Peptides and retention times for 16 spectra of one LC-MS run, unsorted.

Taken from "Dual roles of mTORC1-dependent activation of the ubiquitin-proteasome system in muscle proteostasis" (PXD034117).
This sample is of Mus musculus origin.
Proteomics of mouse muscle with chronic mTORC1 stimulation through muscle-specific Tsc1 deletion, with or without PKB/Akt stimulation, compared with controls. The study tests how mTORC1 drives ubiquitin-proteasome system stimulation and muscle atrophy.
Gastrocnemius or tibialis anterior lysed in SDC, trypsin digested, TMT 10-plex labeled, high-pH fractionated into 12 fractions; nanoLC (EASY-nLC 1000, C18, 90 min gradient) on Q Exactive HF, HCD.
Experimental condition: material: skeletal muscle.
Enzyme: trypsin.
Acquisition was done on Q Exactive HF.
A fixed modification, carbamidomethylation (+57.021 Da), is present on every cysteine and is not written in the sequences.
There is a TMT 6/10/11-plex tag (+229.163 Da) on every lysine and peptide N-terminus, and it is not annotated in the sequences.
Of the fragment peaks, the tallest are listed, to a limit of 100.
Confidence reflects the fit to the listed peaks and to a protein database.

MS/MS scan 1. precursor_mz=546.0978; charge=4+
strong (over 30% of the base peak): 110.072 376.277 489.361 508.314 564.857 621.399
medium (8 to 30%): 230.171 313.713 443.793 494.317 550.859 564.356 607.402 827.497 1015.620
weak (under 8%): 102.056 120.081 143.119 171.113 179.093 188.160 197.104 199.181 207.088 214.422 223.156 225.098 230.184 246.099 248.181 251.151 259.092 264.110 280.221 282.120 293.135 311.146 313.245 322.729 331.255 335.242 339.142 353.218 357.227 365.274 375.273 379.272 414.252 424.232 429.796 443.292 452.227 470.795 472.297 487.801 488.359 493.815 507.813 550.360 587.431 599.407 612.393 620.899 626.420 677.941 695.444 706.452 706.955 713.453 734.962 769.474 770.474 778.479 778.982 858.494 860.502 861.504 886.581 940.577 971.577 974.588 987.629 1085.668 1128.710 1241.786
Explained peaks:
  102.056 imm E
  110.072 imm H
  143.119 int(GL-CO)
  171.113 int(GL)
  197.104 int(SH-CO)
  207.088 int(SH-H2O)
  223.156 int(HL-CO)
  225.098 int(SH)
  230.171 intact tag
  251.151 int(HL)
  259.092 int(EE)
  264.110 int(GSH-H2O)
  282.120 int(GSH)
  313.713 y3²⁺
  322.729 b2²⁺
  339.142 int(GGSH)
  357.227 y4²⁺
  376.277 y1
  379.272 b3²⁺
  414.252 y6²⁺
  443.793 b4²⁺
  470.795 y7²⁺
  489.361 y2
  508.314 b5²⁺
  564.857 b6²⁺
  587.431 b1
  612.393 b7-H2O²⁺
  621.399 b7²⁺
  626.420 y3
  677.941 b8²⁺
  695.444 y4-H2O
  706.452 b9²⁺
  706.955 b9²⁺ isotope
  713.453 y4
  734.962 b10²⁺
  770.474 y5
  778.479 b11²⁺
  827.497 y6
  886.581 b4
  940.577 y7
  987.629 a5
  1015.620 b5
  1128.710 b6
  1241.786 b7
Assignment: KGLEELLIGGSHLK (0.99)
Elution time: 65.2 minutes

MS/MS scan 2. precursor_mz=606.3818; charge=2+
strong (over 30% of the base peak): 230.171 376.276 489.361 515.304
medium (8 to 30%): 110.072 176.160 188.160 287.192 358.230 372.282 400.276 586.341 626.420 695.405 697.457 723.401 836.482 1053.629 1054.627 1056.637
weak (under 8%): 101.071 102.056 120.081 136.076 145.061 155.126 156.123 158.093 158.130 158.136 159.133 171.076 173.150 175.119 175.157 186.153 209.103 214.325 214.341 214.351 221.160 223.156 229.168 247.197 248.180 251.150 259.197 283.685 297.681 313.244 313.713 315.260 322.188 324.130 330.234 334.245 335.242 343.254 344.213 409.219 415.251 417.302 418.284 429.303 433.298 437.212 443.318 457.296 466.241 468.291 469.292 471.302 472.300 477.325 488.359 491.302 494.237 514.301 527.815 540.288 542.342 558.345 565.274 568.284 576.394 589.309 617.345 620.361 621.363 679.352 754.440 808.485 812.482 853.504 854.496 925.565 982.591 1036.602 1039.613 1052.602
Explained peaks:
  110.072 imm H
  209.103 int(AH)
  223.156 int(HL-CO)
  230.171 intact tag
  251.150 int(HL)
  259.197 a1
  287.192 b1
  322.188 int(AHL)
  324.130 int(DAH)
  372.282 a2
  376.276 y1
  400.276 b2
  437.212 int(LDAH)
  489.361 y2
  515.304 b3
  558.345 a4
  586.341 b4
  626.420 y3
  695.405 a5
  697.457 y4
  723.401 b5
  808.485 a6
  812.482 y5
  836.482 b6
  925.565 y6
Assignment: GLDAHLK (0.99)
Elution time: 36.8 minutes

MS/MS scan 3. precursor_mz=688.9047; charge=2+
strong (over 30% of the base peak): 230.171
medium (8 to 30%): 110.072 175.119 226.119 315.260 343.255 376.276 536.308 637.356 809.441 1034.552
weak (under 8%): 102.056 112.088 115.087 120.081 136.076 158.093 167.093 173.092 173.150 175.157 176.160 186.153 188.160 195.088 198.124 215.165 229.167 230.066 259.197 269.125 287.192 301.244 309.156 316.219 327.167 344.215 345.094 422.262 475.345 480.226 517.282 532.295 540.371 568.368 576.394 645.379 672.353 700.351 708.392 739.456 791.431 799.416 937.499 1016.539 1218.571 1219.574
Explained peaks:
  230.171 intact tag
  309.156 int(PQT-H2O)
  315.260 a1
  327.167 int(PQT)
  343.255 b1
  376.276 y1
  536.308 y2
  540.371 a3
  568.368 b3
  637.356 y3
  708.392 y4
  791.431 y5-H2O
  809.441 y5
  937.499 y6
  1016.539 y7-H2O
  1034.552 y7
Assignment: LPQTATCK (0.99)
Elution time: 33.5 minutes

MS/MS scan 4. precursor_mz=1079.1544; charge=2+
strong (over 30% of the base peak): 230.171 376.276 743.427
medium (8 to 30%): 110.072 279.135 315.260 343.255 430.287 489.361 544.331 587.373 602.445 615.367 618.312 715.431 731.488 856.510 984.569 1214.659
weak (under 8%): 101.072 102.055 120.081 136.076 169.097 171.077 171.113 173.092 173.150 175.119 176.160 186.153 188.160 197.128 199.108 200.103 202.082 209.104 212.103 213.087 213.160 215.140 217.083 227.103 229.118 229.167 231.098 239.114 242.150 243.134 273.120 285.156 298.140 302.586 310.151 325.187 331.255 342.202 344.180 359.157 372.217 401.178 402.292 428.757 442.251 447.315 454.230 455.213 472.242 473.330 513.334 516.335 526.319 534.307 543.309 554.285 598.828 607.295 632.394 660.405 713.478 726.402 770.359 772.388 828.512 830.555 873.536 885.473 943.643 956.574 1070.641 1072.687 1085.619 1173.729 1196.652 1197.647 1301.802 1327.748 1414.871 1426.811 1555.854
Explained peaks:
  101.072 imm Q
  102.055 imm E
  200.103 int(AQ)
  202.082 int(SN)
  213.087 int(TE-H2O)
  213.160 int(LV)
  215.140 int(EL-CO)
  229.118 int(VE)
  230.171 intact tag
  231.098 int(TE)
  242.150 int(QL)
  243.134 int(EL)
  273.120 int(SNA)
  315.260 a1
  342.202 int(ELV)
  343.255 b1
  344.180 int(TEL)
  359.157 int(QTE)
  376.276 y1
  401.178 int(SNAQ)
  402.292 a2
  430.287 b2
  472.242 int(LQTE)
  489.361 y2
  516.335 a3
  526.319 b3-H2O
  544.331 b3
  587.373 y8²⁺
  602.445 y3
  615.367 b4
  713.478 y4-H2O
  715.431 a5
  726.402 b5-NH3
  731.488 y4
  743.427 b5
  828.512 a6
  830.555 y5
  856.510 b6
  943.643 y6
  956.574 a7
  984.569 b7
  1070.641 prec-NH3²⁺
  1072.687 y7
  1085.619 b8
  1173.729 y8
  1196.652 b9-H2O
  1197.647 b9-H2O isotope
  1214.659 b9
  1327.748 b10
  1414.871 y10
  1426.811 b11
  1555.854 b12
Assignment: ISNAQLQTELVEILK (0.99)
Probably mixed in: ICDPGLTSFEPEALGNLVEGMDFHK, 3+, precursor 1078.88. Ions: y2 513.334, b3 618.312, y3 660.405, b5 772.388, b6 885.473
Elution time: 91.8 minutes

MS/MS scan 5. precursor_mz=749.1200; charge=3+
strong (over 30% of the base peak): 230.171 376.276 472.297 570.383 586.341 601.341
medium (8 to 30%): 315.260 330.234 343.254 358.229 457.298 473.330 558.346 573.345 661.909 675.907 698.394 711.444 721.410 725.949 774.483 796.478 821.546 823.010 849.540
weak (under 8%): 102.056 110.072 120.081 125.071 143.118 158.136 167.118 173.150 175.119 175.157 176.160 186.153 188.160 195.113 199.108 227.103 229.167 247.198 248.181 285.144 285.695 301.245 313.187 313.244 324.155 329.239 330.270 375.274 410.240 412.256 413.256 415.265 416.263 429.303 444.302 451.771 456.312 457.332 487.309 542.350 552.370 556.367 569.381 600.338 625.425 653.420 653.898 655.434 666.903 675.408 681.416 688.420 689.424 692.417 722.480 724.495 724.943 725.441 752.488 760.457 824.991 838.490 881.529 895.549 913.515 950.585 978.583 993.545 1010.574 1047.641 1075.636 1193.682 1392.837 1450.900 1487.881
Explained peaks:
  102.056 imm E
  167.118 int(PP-CO)
  195.113 int(PP)
  199.108 int(PT)
  227.103 int(EP)
  230.171 intact tag
  285.695 y3²⁺
  315.260 a1
  324.155 int(EPP)
  343.254 b1
  376.276 y1
  444.302 a2
  457.332 int(KV)
  472.297 b2
  473.330 y2
  552.370 y3-H2O
  556.367 int(PTK)
  570.383 y3
  573.345 a3
  601.341 b3
  653.420 int(PPTK)
  655.434 int(PTKV)
  666.903 b8-H2O²⁺
  675.907 b8²⁺
  681.416 y4-H2O
  698.394 b4
  725.441 b9²⁺
  725.949 b9²⁺ isotope
  752.488 int(PPTKV)
  774.483 y10²⁺
  796.478 y5
  823.010 y11²⁺
  838.490 b11²⁺
  849.540 int(PPPTKV)
  881.529 int(PTKVPE)
  895.549 y6
  993.545 b7
  1450.900 y9
Assignment: IEEPPPTKVPEPPK (0.99)
Elution time: 52.9 minutes

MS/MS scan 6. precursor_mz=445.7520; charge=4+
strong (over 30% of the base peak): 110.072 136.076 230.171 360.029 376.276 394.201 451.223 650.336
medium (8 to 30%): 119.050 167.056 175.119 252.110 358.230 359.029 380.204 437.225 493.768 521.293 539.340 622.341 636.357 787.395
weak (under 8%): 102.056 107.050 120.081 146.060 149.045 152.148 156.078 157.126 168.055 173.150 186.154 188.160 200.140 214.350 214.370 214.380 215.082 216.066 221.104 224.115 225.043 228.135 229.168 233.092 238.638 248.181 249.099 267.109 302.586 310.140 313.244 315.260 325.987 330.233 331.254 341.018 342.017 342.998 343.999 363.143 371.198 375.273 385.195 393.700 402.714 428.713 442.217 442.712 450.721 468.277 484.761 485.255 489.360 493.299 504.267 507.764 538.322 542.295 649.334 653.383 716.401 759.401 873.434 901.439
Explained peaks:
  102.056 imm E
  110.072 imm H
  136.076 imm Y
  200.140 int(NI-CO)
  224.115 int(HN-CO)
  228.135 int(NI)
  230.171 intact tag
  249.099 int(EH-H2O)
  252.110 int(HN)
  267.109 int(EH)
  330.233 a1
  358.230 b1
  376.276 y1
  385.195 b4-H2O²⁺
  394.201 b4²⁺
  442.217 b5-H2O²⁺
  442.712 b5-NH3²⁺
  451.223 b5²⁺
  493.299 a2
  504.267 b2-NH3
  507.764 b6²⁺
  521.293 b2
  539.340 y2
  622.341 a3
  636.357 y3-NH3
  650.336 b3
  653.383 y3
  759.401 a4
  787.395 b4
  901.439 b5
Assignment: QYEHNIINYK (0.99)
Elution time: 40.6 minutes

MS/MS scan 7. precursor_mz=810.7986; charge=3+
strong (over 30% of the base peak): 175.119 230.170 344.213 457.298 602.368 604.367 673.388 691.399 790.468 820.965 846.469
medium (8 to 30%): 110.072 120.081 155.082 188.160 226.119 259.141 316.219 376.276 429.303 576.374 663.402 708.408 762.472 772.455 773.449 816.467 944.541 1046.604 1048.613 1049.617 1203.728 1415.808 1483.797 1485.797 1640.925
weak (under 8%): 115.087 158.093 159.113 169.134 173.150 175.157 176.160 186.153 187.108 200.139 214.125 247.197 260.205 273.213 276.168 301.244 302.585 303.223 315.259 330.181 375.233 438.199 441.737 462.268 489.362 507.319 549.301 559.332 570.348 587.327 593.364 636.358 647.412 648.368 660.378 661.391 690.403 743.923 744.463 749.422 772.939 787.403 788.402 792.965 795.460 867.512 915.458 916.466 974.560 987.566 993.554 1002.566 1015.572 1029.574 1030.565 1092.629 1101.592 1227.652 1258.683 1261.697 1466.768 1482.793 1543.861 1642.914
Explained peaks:
  120.081 imm F
  155.082 int(PG)
  158.093 y1-NH3
  159.113 int(SV-CO)
  175.119 y1
  187.108 int(SV)
  226.119 int(PGA)
  230.170 intact tag
  259.141 y2-NH3
  276.168 y2
  316.219 a1
  344.213 b1
  375.233 y3
  429.303 a2
  438.199 int(PGAPD)
  457.298 b2
  462.268 y4
  549.301 y5
  570.348 int(PDK)
  576.374 a3
  593.364 y9-H2O²⁺
  602.368 y9²⁺
  604.367 b3
  648.368 y6
  663.402 a4
  673.388 b4-H2O
  691.399 b4
  708.408 y11²⁺
  743.923 y12²⁺
  749.422 y7
  762.472 a5
  772.455 b5-H2O
  790.468 b5
  792.965 b11²⁺
  795.460 int(PGAPDK)
  820.965 y14²⁺
  846.469 y8
  867.512 int(PDKPTV)
  944.541 b7
  1015.572 b8
  1203.728 y9
  1227.652 b10
  1415.808 y11
  1543.861 y13
  1640.925 y14
Assignment: NLFSVPGAPDKPTVSSVTR (0.99)
Elution time: 66.0 minutes

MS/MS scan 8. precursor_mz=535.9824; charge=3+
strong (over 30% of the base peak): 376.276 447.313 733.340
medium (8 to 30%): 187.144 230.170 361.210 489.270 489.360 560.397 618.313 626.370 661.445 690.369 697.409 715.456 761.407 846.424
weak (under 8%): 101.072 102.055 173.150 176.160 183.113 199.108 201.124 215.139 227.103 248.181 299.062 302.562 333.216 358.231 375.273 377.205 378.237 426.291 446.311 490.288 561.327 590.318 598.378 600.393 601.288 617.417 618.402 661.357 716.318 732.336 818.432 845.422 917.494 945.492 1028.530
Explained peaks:
  101.072 imm Q
  102.055 imm E
  183.113 int(VT-H2O)
  187.144 int(TL-CO)
  201.124 int(VT)
  215.139 int(TL)
  230.170 intact tag
  333.216 a1
  361.210 b1
  376.276 y1
  447.313 y2
  489.270 b2
  560.397 y3
  590.318 a3
  601.288 b3-NH3
  618.313 b3
  661.445 y4
  716.318 b4-NH3
  733.340 b4
  818.432 a5
  846.424 b5
  917.494 a6
  945.492 b6
  1028.530 b7-H2O
Assignment: MQEDLVTLAK (0.99)
Elution time: 63.0 minutes

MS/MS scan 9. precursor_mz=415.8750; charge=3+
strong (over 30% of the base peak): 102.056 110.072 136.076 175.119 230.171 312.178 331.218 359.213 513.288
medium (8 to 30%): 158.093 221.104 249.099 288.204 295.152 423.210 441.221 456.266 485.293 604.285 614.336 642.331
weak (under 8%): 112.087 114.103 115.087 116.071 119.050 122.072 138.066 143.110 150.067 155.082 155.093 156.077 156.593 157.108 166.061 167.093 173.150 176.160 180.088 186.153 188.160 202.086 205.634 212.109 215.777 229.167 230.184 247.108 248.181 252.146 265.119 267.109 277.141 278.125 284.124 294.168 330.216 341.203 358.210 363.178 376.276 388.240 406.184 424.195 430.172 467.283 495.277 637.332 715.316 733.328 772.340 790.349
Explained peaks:
  102.056 imm E
  110.072 imm H
  112.087 imm R-NH3
  136.076 imm Y
  155.082 int(PG)
  156.593 y2²⁺
  157.108 y1-H2O
  158.093 y1-NH3
  175.119 y1
  212.109 y3-H2O²⁺
  230.171 intact tag
  249.099 int(EH-H2O)
  267.109 int(EH)
  284.124 int(PGE)
  294.168 y2-H2O
  295.152 y2-NH3
  312.178 y2
  331.218 a1
  359.213 b1
  423.210 y3-H2O
  424.195 y3-NH3
  430.172 int(YEH)
  441.221 y3
  456.266 b2
  485.293 a3
  495.277 b3-H2O
  513.288 b3
  604.285 y4
  614.336 a4
  642.331 b4
  715.316 y5-H2O
  733.328 y5
  772.340 y6-H2O
  790.349 y6
Assignment: EPGEYEHR (0.99)
Elution time: 17.4 minutes

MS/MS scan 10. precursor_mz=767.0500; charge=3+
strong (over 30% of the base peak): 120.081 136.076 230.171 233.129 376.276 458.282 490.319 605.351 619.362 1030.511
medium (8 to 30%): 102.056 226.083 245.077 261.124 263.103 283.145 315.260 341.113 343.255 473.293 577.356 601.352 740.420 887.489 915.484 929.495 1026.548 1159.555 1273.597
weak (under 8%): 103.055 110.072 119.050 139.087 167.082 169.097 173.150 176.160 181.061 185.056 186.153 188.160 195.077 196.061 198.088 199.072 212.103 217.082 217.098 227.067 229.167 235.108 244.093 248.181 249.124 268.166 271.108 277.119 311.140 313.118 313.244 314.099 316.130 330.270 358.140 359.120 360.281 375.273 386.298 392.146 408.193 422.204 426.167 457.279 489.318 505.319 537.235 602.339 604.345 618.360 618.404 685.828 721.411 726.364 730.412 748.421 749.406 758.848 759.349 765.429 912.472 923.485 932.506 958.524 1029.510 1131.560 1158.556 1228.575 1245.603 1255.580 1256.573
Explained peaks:
  102.056 imm E
  120.081 imm F
  136.076 imm Y
  212.103 int(NP)
  217.082 int(DE-CO)
  226.083 int(EN-H2O)
  227.067 int(DE-H2O)
  230.171 intact tag
  233.129 int(PY-CO)
  235.108 int(DF-CO)
  244.093 int(EN)
  245.077 int(DE)
  249.124 int(FE-CO)
  261.124 int(PY)
  263.103 int(DF)
  277.119 int(FE)
  283.145 int(FY-CO)
  311.140 int(FY)
  315.260 a1
  343.255 b1
  359.120 int(DEN)
  376.276 y1
  392.146 int(FDE)
  408.193 int(PYF)
  426.167 int(DFY)
  458.282 b2
  473.293 y2-NH3
  490.319 y2
  537.235 int(PYFE)
  577.356 a3
  601.352 y3-H2O
  602.339 y3-NH3
  605.351 b3
  619.362 y3
  748.421 y4-H2O
  749.406 y4-NH3
  887.489 a5
  912.472 y5-NH3
  915.484 b5
  929.495 y5
  1026.548 y6
  1030.511 b6
  1131.560 a7
  1159.555 b7
  1245.603 a8
  1255.580 b8-H2O
  1256.573 b8-NH3
  1273.597 b8
Assignment: IDFYFDENPYFENK (0.99)
Elution time: 86.2 minutes

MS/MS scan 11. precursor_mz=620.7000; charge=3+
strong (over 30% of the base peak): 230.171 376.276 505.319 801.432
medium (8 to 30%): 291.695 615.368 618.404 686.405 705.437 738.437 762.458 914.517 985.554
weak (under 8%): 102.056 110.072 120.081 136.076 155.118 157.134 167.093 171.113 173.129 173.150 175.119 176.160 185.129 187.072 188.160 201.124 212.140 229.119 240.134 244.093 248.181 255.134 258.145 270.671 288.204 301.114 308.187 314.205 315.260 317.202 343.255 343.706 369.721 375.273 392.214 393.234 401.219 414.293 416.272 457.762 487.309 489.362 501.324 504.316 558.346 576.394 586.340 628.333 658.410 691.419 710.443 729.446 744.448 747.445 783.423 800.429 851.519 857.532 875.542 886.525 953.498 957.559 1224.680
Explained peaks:
  102.056 imm E
  157.134 int(LA-CO)
  171.113 int(LG)
  173.129 int(SI-CO)
  185.129 int(LA)
  187.072 int(AD)
  201.124 int(SI)
  229.119 int(DL)
  230.171 intact tag
  240.134 int(LGS-H2O)
  244.093 int(GAD)
  258.145 int(LGS)
  301.114 int(GGAD)
  315.260 a1
  343.255 b1
  376.276 y1
  414.293 b2
  487.309 y2-H2O
  501.324 b3
  505.319 y2
  558.346 b4
  615.368 b5
  618.404 y3
  658.410 a6
  686.405 b6
  705.437 y4
  744.448 y5-H2O
  762.458 y5
  783.423 b7-H2O
  801.432 b7
  857.532 y6-H2O
  875.542 y6
  886.525 a8
  914.517 b8
  957.559 a9
  985.554 b9
  1224.680 b12-H2O
Assignment: LASGGADLALGSIEK (0.99)
Elution time: 66.8 minutes

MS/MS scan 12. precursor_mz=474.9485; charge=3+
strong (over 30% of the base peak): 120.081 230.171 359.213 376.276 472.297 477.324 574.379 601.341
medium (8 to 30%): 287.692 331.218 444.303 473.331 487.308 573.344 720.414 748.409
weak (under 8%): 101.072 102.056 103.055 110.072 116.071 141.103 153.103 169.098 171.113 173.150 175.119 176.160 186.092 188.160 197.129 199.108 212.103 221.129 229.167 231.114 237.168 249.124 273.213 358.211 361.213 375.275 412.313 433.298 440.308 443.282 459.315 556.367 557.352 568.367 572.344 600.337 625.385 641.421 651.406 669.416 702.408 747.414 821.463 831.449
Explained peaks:
  102.056 imm E
  120.081 imm F
  171.113 int(TP-CO)
  199.108 int(TP)
  221.129 int(FT-CO)
  230.171 intact tag
  231.114 int(FT-H2O)
  249.124 int(FT)
  287.692 y3²⁺
  331.218 a1
  359.213 b1
  376.276 y1
  444.303 a2
  459.315 y2-H2O
  472.297 b2
  477.324 y2
  556.367 y3-H2O
  557.352 y3-NH3
  573.344 a3
  574.379 y3
  601.341 b3
  720.414 a4
  748.409 b4
  831.449 b5-H2O
Assignment: EIEFTPTK (0.99)
Elution time: 55.9 minutes

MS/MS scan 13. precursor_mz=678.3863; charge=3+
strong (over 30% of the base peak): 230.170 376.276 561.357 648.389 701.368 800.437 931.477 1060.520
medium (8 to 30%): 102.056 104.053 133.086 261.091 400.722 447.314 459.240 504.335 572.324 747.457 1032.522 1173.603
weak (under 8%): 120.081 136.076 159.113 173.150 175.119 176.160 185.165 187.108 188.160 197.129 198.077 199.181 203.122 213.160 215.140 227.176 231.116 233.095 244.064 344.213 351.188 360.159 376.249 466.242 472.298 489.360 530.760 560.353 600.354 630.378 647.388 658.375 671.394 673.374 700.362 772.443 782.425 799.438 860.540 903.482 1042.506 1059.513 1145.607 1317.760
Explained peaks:
  102.056 imm E
  104.053 imm M
  159.113 int(VS-CO)
  185.165 int(LV-CO)
  187.108 int(VS)
  199.181 int(IL-CO)
  203.122 int(VM-CO)
  213.160 int(LV)
  227.176 int(IL)
  230.170 intact tag
  231.116 int(VM)
  233.095 int(ME-CO)
  261.091 int(ME)
  344.213 b1
  360.159 int(EVM)
  376.276 y1
  447.314 y2
  459.240 b2
  504.335 y3
  561.357 y4
  572.324 b3
  630.378 y5-H2O
  648.389 y5
  658.375 y11-NH3²⁺
  673.374 a4
  701.368 b4
  747.457 y6
  772.443 a5
  782.425 b5-H2O
  800.437 b5
  860.540 y7
  903.482 a6
  931.477 b6
  1032.522 a7
  1042.506 b7-H2O
  1060.520 b7
  1145.607 a8
  1173.603 b8
Assignment: NDLEVMEILVSGGAK (0.99)
Elution time: 91.1 minutes

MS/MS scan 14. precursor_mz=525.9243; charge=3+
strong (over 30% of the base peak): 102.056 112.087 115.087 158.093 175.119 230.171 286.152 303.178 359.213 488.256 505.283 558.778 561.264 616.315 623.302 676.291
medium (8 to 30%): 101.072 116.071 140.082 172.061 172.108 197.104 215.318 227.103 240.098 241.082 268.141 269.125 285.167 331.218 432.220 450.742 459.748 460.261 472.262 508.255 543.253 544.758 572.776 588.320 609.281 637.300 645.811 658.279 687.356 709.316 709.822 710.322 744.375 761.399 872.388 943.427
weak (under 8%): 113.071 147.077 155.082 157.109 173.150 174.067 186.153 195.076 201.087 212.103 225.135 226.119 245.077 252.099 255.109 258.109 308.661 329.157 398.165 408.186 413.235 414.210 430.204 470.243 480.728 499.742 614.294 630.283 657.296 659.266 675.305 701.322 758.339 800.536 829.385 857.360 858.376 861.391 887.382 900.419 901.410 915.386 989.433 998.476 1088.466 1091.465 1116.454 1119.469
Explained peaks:
  101.072 imm Q
  102.056 imm E
  112.087 imm R-NH3
  157.109 y1-H2O
  158.093 y1-NH3
  175.119 y1
  230.171 intact tag
  240.098 int(EQ-H2O)
  245.077 int(DE)
  258.109 int(EQ)
  285.167 y2-H2O
  286.152 y2-NH3
  303.178 y2
  329.157 int(GRD)
  331.218 a1
  359.213 b1
  408.186 y6-NH3²⁺
  414.210 y3-H2O
  432.220 y3
  450.742 b6²⁺
  460.261 a2
  470.243 b2-H2O
  480.728 y8²⁺
  488.256 b2
  499.742 b7-NH3²⁺
  508.255 b7²⁺
  543.253 y4-H2O
  544.758 y9²⁺
  561.264 y4
  572.776 b8²⁺
  588.320 a3
  609.281 y10²⁺
  616.315 b3
  637.300 b9²⁺
  658.279 y5-H2O
  659.266 y5-NH3
  676.291 y5
  687.356 b4
  701.322 b10²⁺
  744.375 b5
  872.388 y7-NH3
  943.427 y8-NH3
  998.476 b7-NH3
Assignment: EEQAGRDEEQR (0.99)
Elution time: 12.6 minutes

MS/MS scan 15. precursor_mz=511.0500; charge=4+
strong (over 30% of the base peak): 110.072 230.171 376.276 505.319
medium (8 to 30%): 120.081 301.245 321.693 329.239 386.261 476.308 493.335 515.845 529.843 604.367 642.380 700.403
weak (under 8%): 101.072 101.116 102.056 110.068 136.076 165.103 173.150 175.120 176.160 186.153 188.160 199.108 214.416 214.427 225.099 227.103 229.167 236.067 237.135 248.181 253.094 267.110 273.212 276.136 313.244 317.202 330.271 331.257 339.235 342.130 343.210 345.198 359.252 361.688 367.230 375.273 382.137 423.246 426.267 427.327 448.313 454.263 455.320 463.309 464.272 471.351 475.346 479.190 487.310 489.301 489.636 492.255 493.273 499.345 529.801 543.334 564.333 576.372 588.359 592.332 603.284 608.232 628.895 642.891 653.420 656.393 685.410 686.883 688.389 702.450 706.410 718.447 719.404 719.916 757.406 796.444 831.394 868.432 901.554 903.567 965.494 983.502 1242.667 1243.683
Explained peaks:
  101.072 imm Q
  102.056 imm E
  110.072 imm H
  120.081 imm F
  199.108 int(PE-CO)
  225.099 int(DH-CO)
  227.103 int(PE)
  230.171 intact tag
  253.094 int(DH)
  267.110 int(HE)
  276.136 int(FQ)
  301.245 a1
  321.693 y3²⁺
  329.239 b1
  342.130 int(PED)
  359.252 y1-NH3
  376.276 y1
  382.137 int(EDH)
  427.327 int(PK-CO)
  448.313 a2
  455.320 int(PK)
  476.308 b2
  479.190 int(PEDH)
  487.310 y2-H2O
  492.255 y6²⁺
  505.319 y2
  529.843 b5²⁺
  576.372 a3
  604.367 b3
  608.232 int(PEDHE)
  642.380 y3
  642.891 b7²⁺
  700.403 b8²⁺
  719.404 y8²⁺
  757.406 y4
  796.444 int(PKPED)
  868.432 y5-H2O
  965.494 y6-H2O
  983.502 y6
Assignment: VFQPKPEDHEK (0.99)
Elution time: 31.5 minutes

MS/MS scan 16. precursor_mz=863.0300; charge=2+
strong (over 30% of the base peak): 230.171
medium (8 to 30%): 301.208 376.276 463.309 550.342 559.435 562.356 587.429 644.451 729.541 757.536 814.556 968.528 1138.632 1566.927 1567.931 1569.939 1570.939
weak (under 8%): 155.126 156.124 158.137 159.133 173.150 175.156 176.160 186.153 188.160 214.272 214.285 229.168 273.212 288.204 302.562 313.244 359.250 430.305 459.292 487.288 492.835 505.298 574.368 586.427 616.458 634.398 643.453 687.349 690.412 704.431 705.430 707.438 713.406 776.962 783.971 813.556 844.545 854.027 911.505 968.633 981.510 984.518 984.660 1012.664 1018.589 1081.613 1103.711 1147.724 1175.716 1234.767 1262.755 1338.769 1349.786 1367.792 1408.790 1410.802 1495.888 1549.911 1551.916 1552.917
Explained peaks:
  230.171 intact tag
  359.250 y1-NH3
  376.276 y1
  463.309 y2
  550.342 y3
  559.435 a1
  587.429 b1
  616.458 a2
  644.451 b2
  713.406 y4
  729.541 a3
  757.536 b3
  814.556 b4
  854.027 prec-H2O²⁺
  911.505 y6
  968.528 y7
  984.660 a6
  1012.664 b6
  1081.613 y8
  1138.632 y9
  1147.724 a7
  1175.716 b7
  1234.767 a8
  1262.755 b8
  1349.786 b9
Assignment: KGIGPTYSSK (0.99)
Elution time: 28.8 minutes